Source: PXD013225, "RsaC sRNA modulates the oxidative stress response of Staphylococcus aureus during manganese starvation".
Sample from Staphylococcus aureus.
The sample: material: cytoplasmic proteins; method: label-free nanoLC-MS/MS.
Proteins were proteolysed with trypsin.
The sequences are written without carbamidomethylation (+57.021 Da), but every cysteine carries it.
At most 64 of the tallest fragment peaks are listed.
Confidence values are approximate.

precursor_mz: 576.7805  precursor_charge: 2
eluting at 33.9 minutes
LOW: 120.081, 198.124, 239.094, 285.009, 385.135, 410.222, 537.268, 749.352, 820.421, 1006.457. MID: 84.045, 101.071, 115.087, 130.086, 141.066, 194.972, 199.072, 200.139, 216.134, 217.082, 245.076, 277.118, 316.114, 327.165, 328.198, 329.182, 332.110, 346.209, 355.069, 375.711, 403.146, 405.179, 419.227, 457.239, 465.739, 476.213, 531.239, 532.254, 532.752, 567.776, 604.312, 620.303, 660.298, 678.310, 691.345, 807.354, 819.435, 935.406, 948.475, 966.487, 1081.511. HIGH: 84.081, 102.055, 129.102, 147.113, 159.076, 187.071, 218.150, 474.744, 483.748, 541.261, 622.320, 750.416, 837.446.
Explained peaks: 84.045 -> imm(E-H2O); 84.081 -> imm(K-NH3); 101.071 -> imm(Q); 102.055 -> imm(E); 120.081 -> imm(F); 129.102 -> y1-H2O+; 130.086 -> y1-NH3+; 147.113 -> y1+; 159.076 -> a2+; 187.071 -> b2+; 198.124 -> int. SK-H2O; 199.072 -> int. ES-H2O; 200.139 -> y2-H2O+; 216.134 -> int. SK; 217.082 -> int. ES; 218.150 -> y2+; 245.076 -> int. DE; 277.118 -> int. FE; 316.114 -> b3+; 328.198 -> y3-H2O+; 329.182 -> y3-NH3+; 332.110 -> int. DES; 346.209 -> y3+; 375.711 -> y6++; 385.135 -> b4-H2O+; 403.146 -> b4+; 405.179 -> int. FEQ; 410.222 -> y7-H2O++; 419.227 -> y7++; 457.239 -> y4-H2O+; 474.744 -> y8-H2O++; 476.213 -> int. FEQA; 483.748 -> y8++; 531.239 -> b5+; 532.254 -> y9-H2O++; 532.752 -> y9-NH3++; 541.261 -> y9++; 567.776 -> precursor-H2O++; 604.312 -> y5-H2O+; 622.320 -> y5+; 660.298 -> b6-H2O+; 678.310 -> b6+; 750.416 -> y6+; 807.354 -> b7+; 819.435 -> y7-H2O+; 820.421 -> y7-NH3+; 837.446 -> y7+; 935.406 -> b8+; 948.475 -> y8-H2O+; 966.487 -> y8+; 1081.511 -> y9+
Top hit: ADESKFEQAK - 0.99
Modifications: none
Chemical formula: C49H77N13O19
Precursor error: +0.5 ppm
Share of listed intensity explained: 91%
Bond coverage: 9 of 9
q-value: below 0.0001
Residues whose order the peaks leave open: none